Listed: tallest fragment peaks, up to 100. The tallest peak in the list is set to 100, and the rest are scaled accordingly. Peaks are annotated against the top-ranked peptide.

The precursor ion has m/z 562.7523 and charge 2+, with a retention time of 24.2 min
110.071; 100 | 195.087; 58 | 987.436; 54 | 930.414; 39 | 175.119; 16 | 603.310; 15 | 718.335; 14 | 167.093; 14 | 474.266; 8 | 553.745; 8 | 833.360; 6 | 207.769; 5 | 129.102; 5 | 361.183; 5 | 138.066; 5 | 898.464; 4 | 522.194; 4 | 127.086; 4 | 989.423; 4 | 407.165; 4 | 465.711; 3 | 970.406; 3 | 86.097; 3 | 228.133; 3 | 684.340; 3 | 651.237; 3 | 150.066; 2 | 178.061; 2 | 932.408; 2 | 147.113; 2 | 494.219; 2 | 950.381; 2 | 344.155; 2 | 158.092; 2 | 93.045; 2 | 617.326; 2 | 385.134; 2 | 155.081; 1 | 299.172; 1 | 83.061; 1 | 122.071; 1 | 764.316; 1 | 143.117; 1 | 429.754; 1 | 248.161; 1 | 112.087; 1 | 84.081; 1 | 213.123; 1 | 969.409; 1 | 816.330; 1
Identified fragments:
y1 +R: 175.119
y3 +GE: 361.183
y4 +L: 474.266
y5 +E: 603.310
y6 +D: 718.335
y7 +D: 833.360
y8 +P: 930.414
y8(2+): 465.711
y9 +G: 987.436
y9(2+): 494.219
b2 +HG: 195.087
b4 +PD: 407.165
b5 +D: 522.194
b6 +E: 651.237
b7 +L: 764.316
b9 +GE: 950.381
y1-17: 158.092
y3-17: 344.155
y7-17: 816.330
y9-17: 970.406
a2: 167.093
parent-18(2+): 553.745
int. GP-28: 127.086
int. GP: 155.081
int. GPDD: 385.134
imm. L/I: 86.097
imm. H: 110.071
imm. R-17: 112.087
Leading candidate: HGPDDELGER
Confidence: 0.99
PTMs: none
Formula: C45H69N15O19
Theoretical neutral mass: 1123.4894 Da
Matched intensity: 88%
Backbone bonds with an ion: 8 of 9
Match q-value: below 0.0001
Source protein: TetR family transcriptional regulator (RAM_11660, A0A9R0NUI4)
Species: Amycolatopsis mediterranei
Measured neutral mass: 1123.490 Da
Residues the ladder does not order: G8-E9

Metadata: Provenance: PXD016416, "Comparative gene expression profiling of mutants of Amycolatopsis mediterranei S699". The sample is from Amycolatopsis mediterranei S699. Sample details: material: cells. The protein sample was treated with trypsin for digestion. The mass spectrometer used for acquisition was Q Exactive.